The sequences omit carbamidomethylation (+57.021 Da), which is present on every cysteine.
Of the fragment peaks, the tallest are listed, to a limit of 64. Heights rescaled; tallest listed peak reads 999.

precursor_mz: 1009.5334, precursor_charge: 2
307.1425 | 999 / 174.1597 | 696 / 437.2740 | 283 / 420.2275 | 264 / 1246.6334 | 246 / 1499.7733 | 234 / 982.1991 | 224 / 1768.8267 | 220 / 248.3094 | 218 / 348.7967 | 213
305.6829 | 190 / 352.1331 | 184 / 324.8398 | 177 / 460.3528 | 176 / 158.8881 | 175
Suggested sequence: (-17.03)-QLVLVGDHCQLGPVVICK
Conf.: strong, 90%
Bonds covered: 5 of 17; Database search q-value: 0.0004; From protein: Regulator of nonsense transcripts 1 (smg-2, O76512); Species: Caenorhabditis elegans
Peak identities:
y2 307.1425
y3 420.2275
b4 437.2740
b11 1246.6334
b14 1499.7733

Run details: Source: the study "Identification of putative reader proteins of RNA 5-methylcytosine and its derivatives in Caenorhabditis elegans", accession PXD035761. Sample origin: Caenorhabditis elegans. Conditions of this sample: material: whole worm lysate, RNA bait pulldown; time: gravid adult; medium: NGM plates with E. coli HB101. Cleavage enzyme: trypsin. Spectra from Q Exactive. The software merged each recognised isotope cluster into one peak at charge 1.